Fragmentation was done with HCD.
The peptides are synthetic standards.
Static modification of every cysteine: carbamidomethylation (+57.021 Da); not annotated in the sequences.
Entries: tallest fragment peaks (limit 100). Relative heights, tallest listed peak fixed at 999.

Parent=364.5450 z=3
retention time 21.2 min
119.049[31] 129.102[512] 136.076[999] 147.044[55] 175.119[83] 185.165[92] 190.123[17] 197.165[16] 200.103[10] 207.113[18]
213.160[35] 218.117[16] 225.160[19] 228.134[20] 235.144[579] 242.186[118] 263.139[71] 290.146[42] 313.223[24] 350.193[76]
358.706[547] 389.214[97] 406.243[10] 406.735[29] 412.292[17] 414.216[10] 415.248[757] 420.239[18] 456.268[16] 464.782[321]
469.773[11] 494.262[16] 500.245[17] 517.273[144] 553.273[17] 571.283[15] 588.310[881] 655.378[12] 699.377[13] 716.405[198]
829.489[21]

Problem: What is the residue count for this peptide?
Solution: Residue count: 9.

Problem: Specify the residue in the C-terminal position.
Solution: That is arginine (R).

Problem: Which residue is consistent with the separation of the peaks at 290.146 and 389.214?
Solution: The difference is 99.068, which corresponds to valine (V), residue mass 99.068.

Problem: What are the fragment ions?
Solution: {"136.076": "imm(Y)", "175.119": "y1", "185.165": "internal VL-28", "200.103": "internal AQ", "213.160": "internal VL", "228.134": "internal QV", "235.144": "a2", "242.186": "internal LK", "263.139": "b2", "290.146": "y2", "313.223": "internal LKA", "350.193": "y6-17^2", "358.706": "y6^2", "389.214": "y3", "406.243": "y7-18^2", "406.735": "y7-17^2", "412.292": "internal VLKA", "415.248": "y7^2", "456.268": "y8-17^2", "464.782": "y8^2", "500.245": "y4-17", "517.273": "y4", "571.283": "y5-17", "588.310": "y5", "699.377": "y6-17", "716.405": "y6", "829.489": "y7"}

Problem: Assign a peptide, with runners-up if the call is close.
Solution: YVLKAQVDR
Reliability: secure
Not ruled out: -

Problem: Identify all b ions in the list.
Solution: b2.

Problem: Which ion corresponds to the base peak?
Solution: Peak m/z 136.076 -> imm(Y): the immonium ion of tyrosine.

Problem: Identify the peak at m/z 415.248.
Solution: m/z 415.248 = y7^2; the last 7 residues (LKAQVDR), charge 2+.